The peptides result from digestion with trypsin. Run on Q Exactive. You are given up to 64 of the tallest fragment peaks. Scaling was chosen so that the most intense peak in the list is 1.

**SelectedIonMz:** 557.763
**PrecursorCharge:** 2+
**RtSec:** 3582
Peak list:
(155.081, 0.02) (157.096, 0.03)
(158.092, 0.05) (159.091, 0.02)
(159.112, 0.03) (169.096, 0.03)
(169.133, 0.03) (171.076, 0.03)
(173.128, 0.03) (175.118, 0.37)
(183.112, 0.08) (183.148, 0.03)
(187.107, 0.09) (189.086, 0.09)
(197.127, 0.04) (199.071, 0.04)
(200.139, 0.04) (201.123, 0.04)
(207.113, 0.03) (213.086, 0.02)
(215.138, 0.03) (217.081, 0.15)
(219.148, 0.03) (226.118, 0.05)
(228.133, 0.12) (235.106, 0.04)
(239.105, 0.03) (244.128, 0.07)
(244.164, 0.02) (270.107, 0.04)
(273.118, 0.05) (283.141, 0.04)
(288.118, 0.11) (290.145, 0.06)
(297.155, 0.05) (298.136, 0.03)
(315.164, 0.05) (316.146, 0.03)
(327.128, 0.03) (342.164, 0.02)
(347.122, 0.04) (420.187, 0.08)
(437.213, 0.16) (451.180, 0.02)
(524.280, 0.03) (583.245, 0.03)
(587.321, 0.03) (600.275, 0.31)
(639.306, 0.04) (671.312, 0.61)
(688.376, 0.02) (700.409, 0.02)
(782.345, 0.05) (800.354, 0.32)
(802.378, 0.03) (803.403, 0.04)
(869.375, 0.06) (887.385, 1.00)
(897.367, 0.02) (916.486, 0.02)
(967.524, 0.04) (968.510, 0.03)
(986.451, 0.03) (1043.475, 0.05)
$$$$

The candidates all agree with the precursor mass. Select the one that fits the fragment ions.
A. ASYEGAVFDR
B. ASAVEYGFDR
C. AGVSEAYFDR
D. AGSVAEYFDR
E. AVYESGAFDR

C, that is, AGVSEAYFDR. The matched b and y ions number 5 for A, 4 for B, 11 for C, 8 for D and 5 for E.

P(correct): 0.99
Marked peaks:
- GV internal, 157.096
- y1-NH3, 158.092
- VS-CO internal, 159.112
- VS-H2O internal, 169.096
- y1, 175.118
- VS internal, 187.107
- SE-CO internal, 189.086
- SE-H2O internal, 199.071
- a3, 200.139
- AY-CO internal, 207.113
- SE internal, 217.081
- GVS-H2O internal, 226.118
- b3, 228.133
- AY internal, 235.106
- GVS internal, 244.128
- SEA-H2O internal, 270.107
- y2-NH3, 273.118
- SEA internal, 288.118
- y2, 290.145
- b4-H2O, 297.155
- VSE-H2O internal, 298.136
- b4, 315.164
- VSE internal, 316.146
- y3-NH3, 420.187
- y3, 437.213
- SEAY internal, 451.180
- y4-NH3, 583.245
- y4, 600.275
- y5, 671.312
- y6-H2O, 782.345
- y6, 800.354
- y7-H2O, 869.375
- y7, 887.385
- y8, 986.451
- y9, 1043.475